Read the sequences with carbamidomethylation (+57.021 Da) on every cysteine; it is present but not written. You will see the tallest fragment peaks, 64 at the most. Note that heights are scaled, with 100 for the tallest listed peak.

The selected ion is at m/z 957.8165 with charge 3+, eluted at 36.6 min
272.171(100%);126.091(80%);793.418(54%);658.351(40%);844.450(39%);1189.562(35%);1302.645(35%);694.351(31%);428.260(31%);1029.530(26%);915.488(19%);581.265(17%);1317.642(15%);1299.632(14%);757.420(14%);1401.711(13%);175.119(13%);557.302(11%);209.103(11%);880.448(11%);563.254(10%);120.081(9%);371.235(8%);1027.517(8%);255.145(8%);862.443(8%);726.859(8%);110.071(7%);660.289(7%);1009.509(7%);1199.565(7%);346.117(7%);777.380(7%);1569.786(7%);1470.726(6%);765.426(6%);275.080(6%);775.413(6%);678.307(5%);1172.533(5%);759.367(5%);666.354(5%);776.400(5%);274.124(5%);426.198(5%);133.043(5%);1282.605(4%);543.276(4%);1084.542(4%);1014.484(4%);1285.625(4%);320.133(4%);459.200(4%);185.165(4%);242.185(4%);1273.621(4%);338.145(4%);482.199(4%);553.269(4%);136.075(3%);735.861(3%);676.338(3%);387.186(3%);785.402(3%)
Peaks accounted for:
m/z 175.119: y1
m/z 272.171: y2
m/z 371.235: y3
m/z 428.260: y4
m/z 557.302: y5
m/z 658.351: y6
m/z 757.420: y7
m/z 844.450: y8
m/z 915.488: y9
m/z 1029.530: y10
m/z 1189.562: y11
m/z 1302.645: y12
m/z 1401.711: y13
m/z 209.103: b2
m/z 338.145: b3
m/z 482.199: b5
m/z 581.265: b6
m/z 694.351: b7
m/z 793.418: b8
m/z 880.448: b9
m/z 1027.517: b10
m/z 1084.542: b11
m/z 1199.565: b12
m/z 1470.726: b14
m/z 735.861: b14++
m/z 1569.786: b15
m/z 785.402: b15++
m/z 255.145: y2-NH3
m/z 1172.533: y11-NH3
m/z 1285.625: y12-NH3
m/z 320.133: b3-H2O
m/z 563.254: b6-H2O
m/z 676.338: b7-H2O
m/z 775.413: b8-H2O
m/z 862.443: b9-H2O
m/z 1009.509: b10-H2O
m/z 1282.605: b13-H2O
m/z 726.859: b14-H2O++
m/z 553.269: a6
m/z 666.354: a7
m/z 765.426: a8
m/z 274.124: int. LC
m/z 275.080: int. CN
m/z 346.117: int. CNA
m/z 387.186: int. DTK(+42.01)
m/z 459.200: int. LCNA
m/z 110.071: immonium H
m/z 120.081: immonium F
m/z 126.091: immonium K(ac)-NH3
m/z 133.043: immonium C(cam)
Possible identities:
#1 HAEGSVLVSFGDTK(+42.01)VLCNASVTEGVPR (0.99)
Modifications: acetylation on K14
Molecular formula: C123H199N35O42S
Mass error: +1.5 ppm
Cleavages seen: 23 of 26
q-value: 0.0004
Taxon: Streptomyces coelicolor
Order not fixed by the main ion series: H1-A2, G4-S5, T13-K14

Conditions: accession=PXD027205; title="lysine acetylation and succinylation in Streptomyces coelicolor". organism=Streptomyces coelicolor. Experimental condition: strain: M145; material: mycelium cells; medium: TSB with 50 mM glucose; time: log phase, 2 days. The peptides result from digestion with trypsin. Measured on Q Exactive HF-X (HCD).